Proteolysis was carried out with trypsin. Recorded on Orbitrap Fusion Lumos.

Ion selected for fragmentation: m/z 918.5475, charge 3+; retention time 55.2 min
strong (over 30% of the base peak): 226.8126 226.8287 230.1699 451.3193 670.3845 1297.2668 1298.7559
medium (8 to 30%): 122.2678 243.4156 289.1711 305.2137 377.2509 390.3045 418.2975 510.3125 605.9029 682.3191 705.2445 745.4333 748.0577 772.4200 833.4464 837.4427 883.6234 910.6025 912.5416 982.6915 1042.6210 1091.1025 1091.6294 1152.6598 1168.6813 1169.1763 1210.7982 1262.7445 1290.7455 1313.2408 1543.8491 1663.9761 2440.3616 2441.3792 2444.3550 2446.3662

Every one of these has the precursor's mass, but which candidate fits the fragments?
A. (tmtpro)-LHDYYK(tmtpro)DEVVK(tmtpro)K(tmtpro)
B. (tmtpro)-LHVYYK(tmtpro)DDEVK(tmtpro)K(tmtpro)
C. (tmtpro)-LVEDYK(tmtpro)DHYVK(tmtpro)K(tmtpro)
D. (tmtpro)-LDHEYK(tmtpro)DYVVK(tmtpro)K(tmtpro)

A, namely (tmtpro)-LHDYYK(tmtpro)DEVVK(tmtpro)K(tmtpro).

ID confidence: very strong
Fragment ions: 305.2137 -> whole tag | 390.3045 -> a1+ | 418.2975 -> b1+ | 451.3193 -> y1+ | 605.9029 -> y5++ | 670.3845 -> b3+ | 772.4200 -> b7++ | 833.4464 -> b4+ | 883.6234 -> y2+ | 912.5416 -> precursor-H2O+++ | 982.6915 -> y3+ | 1042.6210 -> y9++ | 1091.6294 -> y10-NH3++ | 1168.6813 -> y11++ | 1169.1763 -> y11++ isotope | 1210.7982 -> y5+ | 1543.8491 -> b7+